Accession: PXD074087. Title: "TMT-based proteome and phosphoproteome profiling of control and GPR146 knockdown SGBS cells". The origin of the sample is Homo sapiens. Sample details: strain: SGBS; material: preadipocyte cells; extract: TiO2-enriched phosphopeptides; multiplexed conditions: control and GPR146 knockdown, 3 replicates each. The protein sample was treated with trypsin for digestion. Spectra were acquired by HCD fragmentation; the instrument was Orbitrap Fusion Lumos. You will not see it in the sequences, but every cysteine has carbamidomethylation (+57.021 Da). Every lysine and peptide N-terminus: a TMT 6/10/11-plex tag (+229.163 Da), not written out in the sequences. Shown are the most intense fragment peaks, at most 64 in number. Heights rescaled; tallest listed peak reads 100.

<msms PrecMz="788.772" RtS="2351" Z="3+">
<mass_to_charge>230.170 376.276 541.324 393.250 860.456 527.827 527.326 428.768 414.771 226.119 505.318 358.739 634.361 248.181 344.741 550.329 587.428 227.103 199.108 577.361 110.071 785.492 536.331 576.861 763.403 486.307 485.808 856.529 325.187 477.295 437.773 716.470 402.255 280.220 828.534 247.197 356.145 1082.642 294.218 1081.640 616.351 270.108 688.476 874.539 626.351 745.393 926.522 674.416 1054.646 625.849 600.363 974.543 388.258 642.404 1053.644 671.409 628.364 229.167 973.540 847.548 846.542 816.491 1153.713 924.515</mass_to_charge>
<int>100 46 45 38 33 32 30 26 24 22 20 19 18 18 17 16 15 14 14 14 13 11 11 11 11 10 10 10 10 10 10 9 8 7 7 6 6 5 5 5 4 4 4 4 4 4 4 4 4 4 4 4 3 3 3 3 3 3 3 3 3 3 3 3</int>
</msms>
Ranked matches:
#1 KES[Phospho]APQVLLPEEEK [99%]
Formula: C94[13C]12H178N20[15N]3O34P | Bond coverage: 8 of 13 | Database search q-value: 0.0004 | Precursor neutral mass: 2363.294 Da | Order taken from the database: S3-L8
Labelled peaks: {"376.28": "y1", "505.32": "y2", "634.36": "y3", "763.40": "y4", "860.46": "y5", "973.54": "y6", "587.43": "b1", "294.22": "b1(2+)", "716.47": "b2", "358.74": "b2(2+)", "616.35": "y3-18", "745.39": "y4-18", "785.49": "b3-98", "393.25": "b3-98(2+)", "856.53": "b4-98", "428.77": "b4-98(2+)", "477.30": "b5-98(2+)", "1081.64": "b6-98", "541.32": "b6-98(2+)", "688.48": "a2", "199.11": "internal-PE-28", "226.12": "internal-PQ", "227.10": "internal-PE", "325.19": "internal-PQV", "356.15": "internal-PEE", "230.17": "intact tag", "974.54": "y6 13C", "1082.64": "b6-98 13C"}